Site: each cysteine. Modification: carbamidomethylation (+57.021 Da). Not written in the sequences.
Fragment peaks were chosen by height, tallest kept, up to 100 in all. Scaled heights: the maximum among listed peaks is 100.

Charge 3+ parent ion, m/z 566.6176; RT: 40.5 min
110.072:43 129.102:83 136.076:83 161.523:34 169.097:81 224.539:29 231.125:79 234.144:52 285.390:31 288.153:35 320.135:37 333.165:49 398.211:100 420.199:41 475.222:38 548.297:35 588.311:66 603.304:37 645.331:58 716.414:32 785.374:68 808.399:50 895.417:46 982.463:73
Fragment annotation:
| m/z | ion |
|---|---|
| 475.222 | y4 |
| 588.311 | y5 |
| 645.331 | y6 |
| 808.399 | y7 |
| 895.417 | y8 |
| 982.463 | y9 |
| 785.374 | y14^2+ |
| 603.304 | b5 |
| 288.153 | int. ISS |
| 110.072 | imm H |
| 136.076 | imm Y |
Interpretation: KHAEHISSYGLGNER
ID confidence: 99%
Modifications: none | Molecular formula: C72H112N24O24 | Precursor error: +1.7 ppm | Bonds covered: 8 of 14 | Protein: glutamine synthetase (LOC112272978, A0A2K1IW72) | Residues: 348-362 | Observed mass: 1696.831 Da

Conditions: Biological source: Physcomitrium patens. Sample conditions: material: protonema; treatment: high light; time: 1 h; mixed genotypes: wild type background (plastid roGFP2 sensor line) and gr1 knockout. Protease used: trypsin. The measurements used Q Exactive as the mass spectrometer and HCD for fragmentation.